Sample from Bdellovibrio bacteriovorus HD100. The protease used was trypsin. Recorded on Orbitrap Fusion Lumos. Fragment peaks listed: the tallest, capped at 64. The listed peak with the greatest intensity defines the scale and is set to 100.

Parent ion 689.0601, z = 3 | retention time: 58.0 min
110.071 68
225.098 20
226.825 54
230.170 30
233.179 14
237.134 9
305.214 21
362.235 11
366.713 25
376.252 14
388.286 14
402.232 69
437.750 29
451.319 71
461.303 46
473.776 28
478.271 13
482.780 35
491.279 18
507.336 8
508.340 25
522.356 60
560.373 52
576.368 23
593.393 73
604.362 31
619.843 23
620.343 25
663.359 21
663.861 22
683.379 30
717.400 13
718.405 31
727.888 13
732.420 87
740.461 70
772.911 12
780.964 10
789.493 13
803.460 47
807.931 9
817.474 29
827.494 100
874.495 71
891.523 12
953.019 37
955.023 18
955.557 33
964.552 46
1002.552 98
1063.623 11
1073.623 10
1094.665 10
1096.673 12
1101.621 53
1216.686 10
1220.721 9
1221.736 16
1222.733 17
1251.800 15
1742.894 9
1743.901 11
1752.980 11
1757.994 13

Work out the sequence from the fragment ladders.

Precursor m/z 689.0601 at 3+ works out to 2064.158 Da neutral mass.

y ions in order from the C-terminus, measured from water plus a proton (19.018):
y1 451.319: +432.301 = K(+304.21)
y2 522.356: +71.037 = A
y3 593.393: +71.037 = A
y4 740.461: +147.068 = F
y5 827.494: +87.033 = S
y6 964.552: +137.058 = H
y7 1063.623: +99.071 = V
From the last y ion up to MH+: 1001.54 = an unresolved gap

b series, N-terminal residue first, counted from a proton (1.007):
b1 362.235: +361.228 = G with the terminal +304.21
b2 461.303: +99.068 = V
b3 560.373: +99.070 = V
b5 732.420: +172.047 = a gap (could be D + G, in either order)
b6 803.460: +71.040 = A
b7 874.495: +71.035 = A
b8 1002.552: +128.057 = Q
b9 1101.621: +99.069 = V

Result: (tmtpro)-GVV[gap 172.047]AAQVHSFAAK(tmtpro), incomplete where a mass is shown.

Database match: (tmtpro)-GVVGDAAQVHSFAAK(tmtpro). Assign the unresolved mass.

172.047 = GD (calculated 172.048)
The whole peptide comes to 2064.161 Da, against 2064.158 measured.

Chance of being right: 99%
Annotation:
- 110.07: immonium H
- 225.10: HS internal
- 237.13: VH internal
- 305.21: intact tag
- 362.24: b_1
- 451.32: y_1
- 461.30: b_2
- 473.78: y_6-H2O^2
- 482.78: y_6^2
- 522.36: y_2
- 560.37: b_3
- 576.37: y_3-NH3
- 593.39: y_3
- 619.84: b_10^2
- 620.34: b_10^2 isotope
- 663.36: b_11^2
- 663.86: b_11^2 isotope
- 683.38: p-NH3^3
- 727.89: b_12-H2O^2
- 732.42: b_5
- 740.46: y_4
- 803.46: b_6
- 807.93: b_14^2
- 827.49: y_5
- 874.50: b_7
- 964.55: y_6
- 1002.55: b_8
- 1063.62: y_7
- 1073.62: a_9
- 1101.62: b_9